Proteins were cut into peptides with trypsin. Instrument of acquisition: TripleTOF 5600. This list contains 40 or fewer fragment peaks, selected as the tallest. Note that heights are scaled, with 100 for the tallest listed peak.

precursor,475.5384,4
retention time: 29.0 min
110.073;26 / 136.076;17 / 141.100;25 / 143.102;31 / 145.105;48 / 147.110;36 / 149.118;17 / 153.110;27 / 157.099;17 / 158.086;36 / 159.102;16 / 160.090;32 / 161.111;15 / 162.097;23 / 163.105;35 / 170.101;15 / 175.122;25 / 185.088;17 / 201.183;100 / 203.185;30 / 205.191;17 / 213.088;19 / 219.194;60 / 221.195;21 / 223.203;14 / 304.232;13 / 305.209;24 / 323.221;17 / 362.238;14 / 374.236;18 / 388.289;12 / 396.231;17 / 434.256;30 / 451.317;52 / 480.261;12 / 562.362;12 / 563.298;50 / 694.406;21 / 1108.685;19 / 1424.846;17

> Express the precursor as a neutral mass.
It is 1898.124 Da, since (m/z − 1.00728) × 4 gives that value.

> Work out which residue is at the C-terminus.
Lysine, i.e. K.

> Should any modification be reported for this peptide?
Yes. On the peptide: an iTRAQ 8-plex tag on the N-terminus, an iTRAQ 8-plex tag on K4 and an iTRAQ 8-plex tag on K8.

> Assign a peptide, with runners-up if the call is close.
[+304.2054]-EELK[+304.2054]PDQK[+304.2054], very strong, 99%

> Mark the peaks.
y1 at 451.317 | y3 at 694.406 | y4^2 at 396.231 | b1 at 434.256 | b2 at 563.298 | b4 at 1108.685

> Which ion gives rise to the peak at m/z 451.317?
The peak at m/z 451.317 is y1: the last residue (K), charge 1+.